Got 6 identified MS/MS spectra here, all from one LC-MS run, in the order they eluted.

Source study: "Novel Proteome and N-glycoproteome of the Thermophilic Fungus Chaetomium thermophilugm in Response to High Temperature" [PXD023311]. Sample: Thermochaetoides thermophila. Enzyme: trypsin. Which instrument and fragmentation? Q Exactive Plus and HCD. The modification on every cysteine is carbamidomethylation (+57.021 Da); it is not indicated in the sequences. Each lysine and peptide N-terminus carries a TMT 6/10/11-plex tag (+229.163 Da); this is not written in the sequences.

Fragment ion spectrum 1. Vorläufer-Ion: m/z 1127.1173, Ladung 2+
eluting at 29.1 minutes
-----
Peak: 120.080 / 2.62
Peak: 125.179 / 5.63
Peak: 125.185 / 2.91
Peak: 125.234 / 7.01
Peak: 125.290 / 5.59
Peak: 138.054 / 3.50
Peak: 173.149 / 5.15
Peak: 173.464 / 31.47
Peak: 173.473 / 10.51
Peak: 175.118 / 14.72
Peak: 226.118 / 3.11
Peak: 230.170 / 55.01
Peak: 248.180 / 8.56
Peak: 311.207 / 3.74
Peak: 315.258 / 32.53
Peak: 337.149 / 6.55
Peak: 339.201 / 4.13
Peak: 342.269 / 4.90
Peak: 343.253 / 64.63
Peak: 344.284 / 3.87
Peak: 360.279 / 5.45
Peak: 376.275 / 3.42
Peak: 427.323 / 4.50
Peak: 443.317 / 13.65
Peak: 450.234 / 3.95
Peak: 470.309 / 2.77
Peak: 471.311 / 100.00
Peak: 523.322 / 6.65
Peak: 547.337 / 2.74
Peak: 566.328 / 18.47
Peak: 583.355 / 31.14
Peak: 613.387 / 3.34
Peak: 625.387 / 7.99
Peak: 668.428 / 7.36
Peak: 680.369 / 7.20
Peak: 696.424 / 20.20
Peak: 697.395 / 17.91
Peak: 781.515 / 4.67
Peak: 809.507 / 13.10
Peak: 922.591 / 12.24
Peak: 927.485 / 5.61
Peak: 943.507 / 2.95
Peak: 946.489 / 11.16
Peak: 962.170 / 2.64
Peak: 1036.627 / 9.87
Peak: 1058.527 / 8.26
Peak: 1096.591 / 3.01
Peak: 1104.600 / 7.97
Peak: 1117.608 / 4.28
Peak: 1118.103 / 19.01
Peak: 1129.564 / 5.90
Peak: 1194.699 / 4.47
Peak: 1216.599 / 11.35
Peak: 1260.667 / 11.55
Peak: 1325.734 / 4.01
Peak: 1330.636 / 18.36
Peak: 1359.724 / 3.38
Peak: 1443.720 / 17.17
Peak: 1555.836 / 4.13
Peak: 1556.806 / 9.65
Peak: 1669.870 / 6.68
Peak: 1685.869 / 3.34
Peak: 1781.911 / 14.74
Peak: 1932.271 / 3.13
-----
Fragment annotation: 175.118 y1; 583.355 y5; 697.395 y6; 927.485 y8; 1058.527 y9; 1129.564 y10; 1216.599 y11; 1330.636 y12; 1443.720 y13; 1556.806 y14; 1781.911 y17; 343.253 b1; 471.311 b2; 625.387 b4; 696.424 b5; 809.507 b6; 922.591 b7; 1036.627 b8; 1194.699 b10; 1325.734 b11; 1555.836 b13; 1669.870 b14; 566.328 y5-17; 680.369 y6-17; 946.489 y18-18(2+); 315.258 a1; 443.317 a2; 668.428 a5; 781.515 a6; 1117.608 precursor-18(2+); 1118.103 precursor-17(2+); 226.118 int(QP); 339.201 int(PGAI); 230.170 intact tag
Proposed peptide: IQPGAILNSAMTENPPTLR with an M+1 precursor (very strong)
Elemental formula: C95[13C]4H167N26[15N]O30S
Measured neutral mass: 2252.220 Da (M+1 peak)
Stretches of unproven order: P3-G4, T12-E13, P15-L18

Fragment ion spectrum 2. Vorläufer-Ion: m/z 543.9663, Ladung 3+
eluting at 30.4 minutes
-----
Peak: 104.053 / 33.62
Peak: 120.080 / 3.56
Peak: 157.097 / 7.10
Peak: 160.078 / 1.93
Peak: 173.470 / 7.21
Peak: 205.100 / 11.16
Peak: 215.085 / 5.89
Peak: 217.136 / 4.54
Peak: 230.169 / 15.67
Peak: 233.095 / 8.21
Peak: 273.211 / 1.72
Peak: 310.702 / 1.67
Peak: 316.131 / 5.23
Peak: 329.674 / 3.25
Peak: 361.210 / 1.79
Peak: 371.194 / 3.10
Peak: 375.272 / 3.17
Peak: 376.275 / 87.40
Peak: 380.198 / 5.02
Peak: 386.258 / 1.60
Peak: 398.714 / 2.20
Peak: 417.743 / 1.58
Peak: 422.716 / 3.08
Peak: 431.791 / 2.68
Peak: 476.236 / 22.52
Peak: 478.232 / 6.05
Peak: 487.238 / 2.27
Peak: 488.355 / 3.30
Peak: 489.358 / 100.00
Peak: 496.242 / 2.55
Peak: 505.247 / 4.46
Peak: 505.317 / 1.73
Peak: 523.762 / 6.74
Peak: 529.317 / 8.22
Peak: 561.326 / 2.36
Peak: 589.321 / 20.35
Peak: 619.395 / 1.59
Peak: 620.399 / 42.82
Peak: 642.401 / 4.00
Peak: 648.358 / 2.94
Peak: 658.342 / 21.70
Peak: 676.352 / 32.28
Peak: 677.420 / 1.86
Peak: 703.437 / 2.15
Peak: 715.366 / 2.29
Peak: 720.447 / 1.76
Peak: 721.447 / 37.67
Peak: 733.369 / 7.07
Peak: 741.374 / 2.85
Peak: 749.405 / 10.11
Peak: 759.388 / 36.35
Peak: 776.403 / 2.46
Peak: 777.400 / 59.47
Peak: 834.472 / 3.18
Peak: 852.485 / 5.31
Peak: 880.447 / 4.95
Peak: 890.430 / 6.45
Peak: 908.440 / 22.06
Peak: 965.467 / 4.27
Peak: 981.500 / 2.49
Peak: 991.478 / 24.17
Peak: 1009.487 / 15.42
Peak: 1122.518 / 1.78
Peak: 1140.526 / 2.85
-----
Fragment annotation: 376.275 y1; 489.358 y2; 620.399 y3; 310.702 y3(2+); 721.447 y4; 852.485 y5; 361.210 b1; 476.236 b2; 589.321 b3; 676.352 b4; 777.400 b5; 908.440 b6; 1009.487 b7; 1140.526 b8; 703.437 y4-18; 834.472 y5-18; 417.743 y5-18(2+); 658.342 b4-18; 759.388 b5-18; 890.430 b6-18; 991.478 b7-18; 1122.518 b8-18; 561.326 a3; 648.358 a4; 749.405 a5; 880.447 a6; 205.100 int(TM-28); 215.085 int(TM-18); 233.095 int(TM); 104.053 imm M; 230.169 intact tag
Proposed peptide: MDLSTMTMLK with an M+1 precursor (very strong)
Elemental formula: C64[13C]8H127N13[15N]2O20S3
Measured neutral mass: 1628.877 Da (M+1 peak)
Stretches of unproven order: none

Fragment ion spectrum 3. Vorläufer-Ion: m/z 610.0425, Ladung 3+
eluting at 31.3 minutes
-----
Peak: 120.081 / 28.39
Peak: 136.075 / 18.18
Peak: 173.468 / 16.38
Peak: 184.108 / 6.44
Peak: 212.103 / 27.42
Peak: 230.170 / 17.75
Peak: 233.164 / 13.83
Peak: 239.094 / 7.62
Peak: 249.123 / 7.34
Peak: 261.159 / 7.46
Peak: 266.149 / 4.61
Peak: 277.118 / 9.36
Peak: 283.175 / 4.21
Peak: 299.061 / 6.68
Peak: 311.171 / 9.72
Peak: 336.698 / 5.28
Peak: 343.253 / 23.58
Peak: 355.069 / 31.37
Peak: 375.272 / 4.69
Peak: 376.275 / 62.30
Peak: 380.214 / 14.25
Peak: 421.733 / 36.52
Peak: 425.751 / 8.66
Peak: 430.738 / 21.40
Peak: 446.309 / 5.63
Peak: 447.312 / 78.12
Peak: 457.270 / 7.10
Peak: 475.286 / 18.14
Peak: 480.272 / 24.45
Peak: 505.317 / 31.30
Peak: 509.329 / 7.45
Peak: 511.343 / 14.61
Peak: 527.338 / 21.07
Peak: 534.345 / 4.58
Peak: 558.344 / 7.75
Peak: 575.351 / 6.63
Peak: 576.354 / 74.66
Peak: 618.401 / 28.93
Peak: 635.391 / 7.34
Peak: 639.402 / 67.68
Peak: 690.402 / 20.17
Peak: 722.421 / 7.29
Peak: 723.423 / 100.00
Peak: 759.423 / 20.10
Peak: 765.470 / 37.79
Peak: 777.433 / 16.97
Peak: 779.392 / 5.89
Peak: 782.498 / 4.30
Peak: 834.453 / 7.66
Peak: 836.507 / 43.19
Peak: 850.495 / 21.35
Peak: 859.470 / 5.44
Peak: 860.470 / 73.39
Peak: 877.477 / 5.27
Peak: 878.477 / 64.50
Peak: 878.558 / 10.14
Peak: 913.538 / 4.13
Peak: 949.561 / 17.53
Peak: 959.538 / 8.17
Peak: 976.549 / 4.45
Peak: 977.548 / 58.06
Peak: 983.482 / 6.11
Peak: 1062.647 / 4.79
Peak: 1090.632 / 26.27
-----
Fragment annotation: 376.275 y1; 505.317 y2; 618.401 y3; 765.470 y4; 878.558 y5; 343.253 b1; 511.343 b3; 639.402 b4; 850.495 b6; 949.561 b7; 1062.647 b8; 311.171 int(PNV); 120.081 imm F; 230.170 intact tag
Proposed peptide: LPAQPNVLFLEK with an M+1 precursor (very strong)
Elemental formula: C81[13C]8H145N17[15N]2O21
Measured neutral mass: 1827.106 Da (M+1 peak)
Stretches of unproven order: P2-A3, P5-N6

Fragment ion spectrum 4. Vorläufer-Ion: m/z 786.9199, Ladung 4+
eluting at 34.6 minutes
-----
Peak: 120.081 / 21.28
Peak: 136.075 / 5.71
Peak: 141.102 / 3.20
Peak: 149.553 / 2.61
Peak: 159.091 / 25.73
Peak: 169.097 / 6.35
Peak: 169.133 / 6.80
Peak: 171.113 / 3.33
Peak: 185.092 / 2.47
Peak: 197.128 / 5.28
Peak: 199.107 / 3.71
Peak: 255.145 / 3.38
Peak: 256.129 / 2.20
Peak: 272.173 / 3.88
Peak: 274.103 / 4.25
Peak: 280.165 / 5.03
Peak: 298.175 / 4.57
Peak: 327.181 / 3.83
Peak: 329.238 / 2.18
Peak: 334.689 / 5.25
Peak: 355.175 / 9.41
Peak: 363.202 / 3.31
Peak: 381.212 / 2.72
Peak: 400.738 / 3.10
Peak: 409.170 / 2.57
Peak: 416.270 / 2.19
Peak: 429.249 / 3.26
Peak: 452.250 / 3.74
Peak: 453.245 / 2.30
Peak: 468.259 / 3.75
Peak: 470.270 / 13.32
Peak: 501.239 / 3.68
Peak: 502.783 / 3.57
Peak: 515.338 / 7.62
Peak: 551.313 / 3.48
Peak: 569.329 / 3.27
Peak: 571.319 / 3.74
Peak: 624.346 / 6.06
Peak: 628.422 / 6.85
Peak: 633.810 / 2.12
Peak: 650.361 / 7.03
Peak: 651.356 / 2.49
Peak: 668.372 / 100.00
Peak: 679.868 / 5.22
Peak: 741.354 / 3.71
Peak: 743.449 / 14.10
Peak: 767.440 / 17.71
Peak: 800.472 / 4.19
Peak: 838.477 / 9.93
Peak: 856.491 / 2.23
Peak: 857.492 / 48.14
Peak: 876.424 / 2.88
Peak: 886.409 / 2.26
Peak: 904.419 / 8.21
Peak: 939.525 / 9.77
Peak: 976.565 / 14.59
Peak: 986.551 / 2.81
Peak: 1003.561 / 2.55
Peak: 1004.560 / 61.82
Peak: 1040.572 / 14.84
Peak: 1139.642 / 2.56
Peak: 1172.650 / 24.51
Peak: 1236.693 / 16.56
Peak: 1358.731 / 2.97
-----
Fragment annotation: 272.173 y2; 470.270 y4; 571.319 y5; 668.372 y6; 334.689 y6(2+); 767.440 y7; 838.477 y8; 939.525 y9; 1040.572 y10; 1139.642 y11; 1236.693 y12; 329.238 b1; 416.270 b2; 515.338 b3; 628.422 b4; 743.449 b5; 800.472 b6; 857.492 b7; 1004.560 b8; 1172.650 b10; 1358.731 b11; 255.145 y2-17; 453.245 y4-17; 650.361 y6-18; 986.551 b8-18; 976.565 a8; 141.102 int(PA-28); 169.097 int(PA); 169.133 int(PV-28); 171.113 int(AV); 197.128 int(PV); 199.107 int(PT); 274.103 int(SEG); 280.165 int(PVT-18); 298.175 int(PVT); 355.175 int(PAW); 468.259 int(PAWL); 569.329 int(PVTTAV); 120.081 imm F; 136.075 imm Y; 159.091 imm W
Proposed peptide: VSVLDGGFPAWLSEGYPVTTAVPTPTPR with an M+1 precursor (very strong)
Elemental formula: C143[13C]4H224N33[15N]O42
Measured neutral mass: 3143.650 Da (M+1 peak)
Stretches of unproven order: P9-A10, L12-Y16, P25-T26, P27-R28

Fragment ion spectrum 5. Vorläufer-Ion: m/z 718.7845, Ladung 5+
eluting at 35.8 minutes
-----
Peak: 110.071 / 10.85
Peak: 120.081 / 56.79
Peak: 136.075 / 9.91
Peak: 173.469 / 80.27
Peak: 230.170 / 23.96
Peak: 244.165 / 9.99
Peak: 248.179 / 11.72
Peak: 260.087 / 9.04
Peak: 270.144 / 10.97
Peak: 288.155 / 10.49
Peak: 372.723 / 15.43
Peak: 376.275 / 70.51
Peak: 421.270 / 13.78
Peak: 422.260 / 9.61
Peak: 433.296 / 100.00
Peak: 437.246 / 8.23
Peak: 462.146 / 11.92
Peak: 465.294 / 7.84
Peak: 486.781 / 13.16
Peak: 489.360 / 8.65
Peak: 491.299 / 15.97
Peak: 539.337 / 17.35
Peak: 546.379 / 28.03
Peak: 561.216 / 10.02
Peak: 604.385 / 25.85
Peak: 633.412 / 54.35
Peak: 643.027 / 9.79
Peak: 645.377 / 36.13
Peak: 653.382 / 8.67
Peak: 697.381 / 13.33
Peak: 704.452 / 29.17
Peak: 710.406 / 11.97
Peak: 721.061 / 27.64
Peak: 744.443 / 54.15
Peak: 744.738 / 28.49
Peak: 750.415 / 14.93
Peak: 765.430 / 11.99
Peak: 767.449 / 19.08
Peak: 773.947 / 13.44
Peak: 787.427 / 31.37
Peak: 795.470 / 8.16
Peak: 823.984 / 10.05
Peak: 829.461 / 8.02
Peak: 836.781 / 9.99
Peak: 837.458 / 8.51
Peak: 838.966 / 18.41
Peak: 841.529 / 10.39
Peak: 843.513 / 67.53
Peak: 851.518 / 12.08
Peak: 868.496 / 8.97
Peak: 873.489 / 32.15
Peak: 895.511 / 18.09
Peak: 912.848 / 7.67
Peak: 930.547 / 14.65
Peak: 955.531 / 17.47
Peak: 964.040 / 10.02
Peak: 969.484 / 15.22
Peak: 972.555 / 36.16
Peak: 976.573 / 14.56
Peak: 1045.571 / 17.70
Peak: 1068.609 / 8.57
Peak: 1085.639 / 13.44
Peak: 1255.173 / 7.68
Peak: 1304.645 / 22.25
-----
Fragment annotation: 376.275 y1; 539.337 y2; 653.382 y3; 710.406 y4; 969.484 y7; 465.294 b5(2+); 765.430 b11(2+); 838.966 b12(2+); 895.511 b13(2+); 964.040 b14(2+); 643.027 b14(3+); 1045.571 b15(2+); 697.381 b15(3+); 721.061 b16(3+); 744.738 b17(3+); 787.427 b18(3+); 955.531 b14-17(2+); 260.087 int(GN[+0.9840]S); 110.071 imm H; 120.081 imm F; 136.075 imm Y; 230.170 intact tag
Proposed peptide: KAGVDEEGLTAFLHYAAQFLGN[+0.9840]SGNYK with an M+1 precursor (strong)
Elemental formula: C155[13C]12H253N36[15N]3O48
Measured neutral mass: 3588.886 Da (M+1 peak)
Stretches of unproven order: K1-D5, E6-A11, F19-L20, G21-S23

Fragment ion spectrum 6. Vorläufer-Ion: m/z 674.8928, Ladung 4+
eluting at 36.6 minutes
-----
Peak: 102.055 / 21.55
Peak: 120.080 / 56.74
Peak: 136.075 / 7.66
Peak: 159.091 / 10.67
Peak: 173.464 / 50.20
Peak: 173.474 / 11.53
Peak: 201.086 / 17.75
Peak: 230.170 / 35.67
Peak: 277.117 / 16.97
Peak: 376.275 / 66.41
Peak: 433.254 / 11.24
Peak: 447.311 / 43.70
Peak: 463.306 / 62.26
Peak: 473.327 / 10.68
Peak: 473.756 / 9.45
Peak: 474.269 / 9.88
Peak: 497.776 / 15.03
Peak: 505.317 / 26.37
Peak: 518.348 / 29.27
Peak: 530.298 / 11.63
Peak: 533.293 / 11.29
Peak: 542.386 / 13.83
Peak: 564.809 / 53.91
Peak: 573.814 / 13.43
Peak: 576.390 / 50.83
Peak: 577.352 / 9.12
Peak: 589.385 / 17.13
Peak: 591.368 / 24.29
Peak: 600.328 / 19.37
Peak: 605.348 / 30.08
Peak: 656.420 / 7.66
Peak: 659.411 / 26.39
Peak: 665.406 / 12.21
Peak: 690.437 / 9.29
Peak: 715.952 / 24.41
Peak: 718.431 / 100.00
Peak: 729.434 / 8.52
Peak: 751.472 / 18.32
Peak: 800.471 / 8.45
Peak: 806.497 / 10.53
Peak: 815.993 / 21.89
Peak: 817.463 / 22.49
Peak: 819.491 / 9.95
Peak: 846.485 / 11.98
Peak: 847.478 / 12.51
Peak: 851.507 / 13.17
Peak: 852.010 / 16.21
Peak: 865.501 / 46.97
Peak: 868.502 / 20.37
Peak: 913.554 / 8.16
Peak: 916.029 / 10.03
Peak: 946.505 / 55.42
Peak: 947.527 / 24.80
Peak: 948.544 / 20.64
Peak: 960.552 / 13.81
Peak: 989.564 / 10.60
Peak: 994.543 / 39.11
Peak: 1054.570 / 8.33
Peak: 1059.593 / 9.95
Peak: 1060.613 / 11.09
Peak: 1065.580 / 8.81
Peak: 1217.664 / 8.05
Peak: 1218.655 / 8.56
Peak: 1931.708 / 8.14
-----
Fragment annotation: 376.275 y1; 447.311 y2; 518.348 y3; 589.385 y4; 847.478 y6; 960.552 y7; 659.411 y8(2+); 715.952 y9(2+); 751.472 y10(2+); 815.993 y11(2+); 851.507 y12(2+); 916.029 y13(2+); 605.348 b3; 718.431 b4; 865.501 b5; 994.543 b6; 1065.580 b7; 868.502 b11(2+); 989.564 b13(2+); 577.352 a3; 690.437 a4; 201.086 int(EA); 277.117 int(FE); 542.386 int(AIK); 729.434 int(KIEE); 102.055 imm E; 120.080 imm F; 230.170 intact tag; 852.010 y12(2+) isotope
Proposed peptide: FIDIFEAEAIKIEEAAAK with an M+1 precursor (very strong)
Elemental formula: C117[13C]12H206N23[15N]3O35
Measured neutral mass: 2695.542 Da (M+1 peak)
Stretches of unproven order: F1-D3